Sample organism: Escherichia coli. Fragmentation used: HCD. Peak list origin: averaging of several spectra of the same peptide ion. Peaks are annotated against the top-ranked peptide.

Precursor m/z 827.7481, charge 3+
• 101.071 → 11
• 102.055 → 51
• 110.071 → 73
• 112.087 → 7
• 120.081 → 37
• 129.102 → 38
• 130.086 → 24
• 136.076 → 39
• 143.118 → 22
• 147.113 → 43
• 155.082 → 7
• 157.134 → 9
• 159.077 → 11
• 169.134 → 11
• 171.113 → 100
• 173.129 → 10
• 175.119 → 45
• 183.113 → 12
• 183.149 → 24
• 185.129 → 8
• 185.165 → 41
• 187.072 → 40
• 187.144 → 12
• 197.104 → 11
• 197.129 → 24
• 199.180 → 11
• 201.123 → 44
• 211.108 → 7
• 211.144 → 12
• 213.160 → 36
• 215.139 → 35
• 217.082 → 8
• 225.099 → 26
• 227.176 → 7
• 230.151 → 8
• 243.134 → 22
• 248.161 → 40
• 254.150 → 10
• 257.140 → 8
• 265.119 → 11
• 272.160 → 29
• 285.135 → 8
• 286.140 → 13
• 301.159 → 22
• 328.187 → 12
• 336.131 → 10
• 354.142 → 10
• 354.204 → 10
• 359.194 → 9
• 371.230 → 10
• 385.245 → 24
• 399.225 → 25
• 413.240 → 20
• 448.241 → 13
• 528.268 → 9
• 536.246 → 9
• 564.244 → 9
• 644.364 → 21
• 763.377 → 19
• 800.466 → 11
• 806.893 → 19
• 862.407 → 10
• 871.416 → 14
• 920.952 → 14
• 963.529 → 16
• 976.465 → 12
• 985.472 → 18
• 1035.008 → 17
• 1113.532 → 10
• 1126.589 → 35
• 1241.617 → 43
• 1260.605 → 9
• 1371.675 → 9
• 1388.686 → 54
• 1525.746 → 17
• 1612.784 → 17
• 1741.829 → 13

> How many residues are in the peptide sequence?
21 residues.

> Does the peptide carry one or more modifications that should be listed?
No.

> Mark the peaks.
- 147.11: y_1
- 248.16: y_2
- 448.24: y_4
- 644.36: y_6
- 800.47: y_7
- 963.53: y_8
- 1126.59: y_9
- 1241.62: y_10
- 1388.69: y_11
- 1525.75: y_12
- 763.38: y_12++
- 1612.78: y_13
- 806.89: y_13++
- 1741.83: y_14
- 871.42: y_14++
- 920.95: y_15++
- 985.47: y_16++
- 1035.01: y_17++
- 171.11: b_2
- 413.24: b_4
- 129.10: y_1-H2O
- 130.09: y_1-NH3
- 230.15: y_2-H2O
- 359.19: y_3-H2O
- 862.41: y_14-H2O++
- 976.47: y_16-H2O++
- 143.12: a_2
- 272.16: a_3
- 385.25: a_4
- 159.08: internal GE-CO
- 169.13: internal PV-CO
- 185.17: internal IV-CO
- 187.07: internal GE
- 197.10: internal SH-CO
- 197.13: internal PV
- 213.16: internal IV
- 215.14: internal EI-CO
- 217.08: internal ES
- 225.10: internal SH
- 243.13: internal EI
- 257.14: internal HF-CO
- 285.14: internal HF
- 328.19: internal VEV
- 336.13: internal ESH-H2O
- 354.14: internal ESH
- 399.23: internal GEIV
- 102.06: imm E
- 110.07: imm H
- 112.09: imm R-NH3
- 120.08: imm F
- 136.08: imm Y

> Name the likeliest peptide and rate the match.
LGEIVEVESHFDYYRPVAETK [0.99]

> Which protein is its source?
Uncharacterized oxidoreductase YhhX (yhhX, P46853), residues 143 to 163.

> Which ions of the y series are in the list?
y1, y2, y4, y6, y7, y8, y9, y10, y11, y12, y13, y14, y15, y16 and y17.